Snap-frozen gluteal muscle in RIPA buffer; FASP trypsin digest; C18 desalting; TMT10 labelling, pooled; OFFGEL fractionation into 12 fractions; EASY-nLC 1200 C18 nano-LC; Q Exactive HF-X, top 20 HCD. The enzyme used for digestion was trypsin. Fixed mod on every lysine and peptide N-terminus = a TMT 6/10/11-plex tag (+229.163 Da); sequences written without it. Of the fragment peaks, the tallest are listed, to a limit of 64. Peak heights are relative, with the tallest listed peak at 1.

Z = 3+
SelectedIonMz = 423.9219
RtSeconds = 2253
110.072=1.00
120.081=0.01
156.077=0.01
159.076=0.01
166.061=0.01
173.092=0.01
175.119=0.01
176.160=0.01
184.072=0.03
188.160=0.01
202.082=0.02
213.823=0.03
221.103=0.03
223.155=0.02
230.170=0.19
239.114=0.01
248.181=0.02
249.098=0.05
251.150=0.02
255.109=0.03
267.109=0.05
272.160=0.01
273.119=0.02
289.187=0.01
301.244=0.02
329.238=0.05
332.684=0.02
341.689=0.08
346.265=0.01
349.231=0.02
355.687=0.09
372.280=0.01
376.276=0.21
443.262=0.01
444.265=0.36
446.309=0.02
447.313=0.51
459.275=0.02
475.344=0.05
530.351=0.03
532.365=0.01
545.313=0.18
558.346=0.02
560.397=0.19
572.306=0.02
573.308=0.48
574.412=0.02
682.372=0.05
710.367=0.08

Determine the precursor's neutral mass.
1268.744 Da, obtained as 3 × (m/z − 1.00728).

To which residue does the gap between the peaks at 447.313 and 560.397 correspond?
Measured gap 113.084 versus residue mass 113.084: a match to leucine or isoleucine (L/I).

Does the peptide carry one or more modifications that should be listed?
No, none to report.

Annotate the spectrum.
110.072 immonium H; 223.155 int(HL-CO); 230.170 tag ion; 239.114 int(EH-CO); 249.098 int(EH-H2O); 251.150 int(HL); 267.109 int(EH); 301.244 a(1); 329.238 b(1); 349.231 y(4)++; 355.687 b(4)++; 376.276 y(1); 444.265 b(2); 447.313 y(2); 545.313 a(3); 560.397 y(3); 573.308 b(3); 682.372 a(4); 710.367 b(4)

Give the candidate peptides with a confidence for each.
VDEHLAK (confident)

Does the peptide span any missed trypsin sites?
Zero missed sites.

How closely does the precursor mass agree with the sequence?
-4.4 ppm, based on a calculated m/z of 423.9238.

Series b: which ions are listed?
b1, b2, b3 and b4.

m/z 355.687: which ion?
m/z 355.687 represents b(4)++, namely the first 4 residues (VDEH), charge 2+.